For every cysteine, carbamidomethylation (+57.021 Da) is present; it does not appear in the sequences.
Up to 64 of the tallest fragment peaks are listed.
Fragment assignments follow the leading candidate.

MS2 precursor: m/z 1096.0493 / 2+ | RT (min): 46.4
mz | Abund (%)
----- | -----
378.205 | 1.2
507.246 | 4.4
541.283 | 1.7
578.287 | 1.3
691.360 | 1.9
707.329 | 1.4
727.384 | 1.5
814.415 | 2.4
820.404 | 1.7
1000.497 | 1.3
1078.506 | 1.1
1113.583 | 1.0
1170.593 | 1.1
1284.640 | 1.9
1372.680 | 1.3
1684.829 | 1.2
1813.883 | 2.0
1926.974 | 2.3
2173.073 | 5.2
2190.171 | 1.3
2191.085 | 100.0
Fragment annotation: 2191.09 is precursor+ | 507.25 is b4+ | 814.42 is y7+ | 1926.97 is y18+ | 1813.88 is y17+ | 1284.64 is y12+ | 691.36 is b6+ | 541.28 is y4+ | 820.40 is b7+ | 727.38 is y6+ | 1000.50 is y8+ | 1684.83 is y16+ | 378.21 is b3+ | 1170.59 is y10+ | 1078.51 is b11+ | 1113.58 is y9+
Best match: TYLEIAESGGGIWSSVQHTR - almost certain
Modifications: none
Share of listed intensity explained: 92%
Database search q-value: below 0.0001
Observed mass: 2190.084 Da

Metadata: organism=Chryseobacterium nematophagum. Experimental condition: material: culture supernatant (secreted proteins); time: overnight culture; extract: TCA precipitation. The proteins were cleaved with trypsin. The mass spectrometer used for acquisition was timsTOF HT.